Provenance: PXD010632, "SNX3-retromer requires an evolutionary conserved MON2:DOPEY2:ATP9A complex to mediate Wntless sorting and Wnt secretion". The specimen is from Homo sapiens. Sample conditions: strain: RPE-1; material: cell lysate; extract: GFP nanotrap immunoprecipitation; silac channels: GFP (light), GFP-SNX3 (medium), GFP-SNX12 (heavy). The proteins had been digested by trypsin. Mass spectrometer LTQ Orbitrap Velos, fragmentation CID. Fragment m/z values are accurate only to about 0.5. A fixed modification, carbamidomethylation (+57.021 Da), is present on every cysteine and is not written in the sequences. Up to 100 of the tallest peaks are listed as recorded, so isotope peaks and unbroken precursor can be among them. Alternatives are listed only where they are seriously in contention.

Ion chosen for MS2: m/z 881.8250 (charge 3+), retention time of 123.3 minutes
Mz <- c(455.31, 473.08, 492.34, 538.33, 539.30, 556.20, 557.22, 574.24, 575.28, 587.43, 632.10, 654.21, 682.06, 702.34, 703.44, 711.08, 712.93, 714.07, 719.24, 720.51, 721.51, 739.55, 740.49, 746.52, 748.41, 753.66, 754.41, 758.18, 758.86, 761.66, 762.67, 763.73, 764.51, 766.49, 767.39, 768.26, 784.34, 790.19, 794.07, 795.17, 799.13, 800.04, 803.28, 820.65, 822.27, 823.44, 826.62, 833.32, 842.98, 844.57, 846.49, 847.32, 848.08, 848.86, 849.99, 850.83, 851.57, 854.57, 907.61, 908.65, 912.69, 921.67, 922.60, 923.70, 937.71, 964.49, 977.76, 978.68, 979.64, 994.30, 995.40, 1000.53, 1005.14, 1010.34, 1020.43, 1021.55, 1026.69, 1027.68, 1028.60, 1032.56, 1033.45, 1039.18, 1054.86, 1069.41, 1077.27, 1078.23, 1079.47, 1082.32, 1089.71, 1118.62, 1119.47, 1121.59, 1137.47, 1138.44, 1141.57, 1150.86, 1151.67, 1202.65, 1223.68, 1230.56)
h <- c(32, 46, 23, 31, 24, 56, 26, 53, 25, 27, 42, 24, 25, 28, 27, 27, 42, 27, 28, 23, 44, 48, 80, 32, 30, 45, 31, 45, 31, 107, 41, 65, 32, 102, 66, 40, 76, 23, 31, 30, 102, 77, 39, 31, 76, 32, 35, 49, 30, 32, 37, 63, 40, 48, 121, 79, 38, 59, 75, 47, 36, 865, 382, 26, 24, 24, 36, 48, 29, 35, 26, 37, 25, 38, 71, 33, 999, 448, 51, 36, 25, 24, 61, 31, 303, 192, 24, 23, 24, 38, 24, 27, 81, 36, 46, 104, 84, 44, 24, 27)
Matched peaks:
ion	m/z
y9	907.61
y17^2	921.67
y19^2	1026.69
y20^2	1077.27
y21^2	1150.86
y21-H2O^3	761.66
y9+i	908.65
Sequence: ETLM[+15.9949]TPIPFAR[+10.0083]PQDLGPTIAIVTK[+8.0142] (very strong, 99%)
PTMs: oxidation on M4, a heavy SILAC label on R11 and a heavy SILAC label on K24 | Chemical formula: C107[13C]12H197N23[15N]6O35S | Intensity explained: 35% | Cleavages seen: 5 of 23 | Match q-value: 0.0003 | Protein match: TBC1 domain family member 5 (TBC1D5, Q92609) | Residues: 277-300 | Neutral mass: 2642.453 Da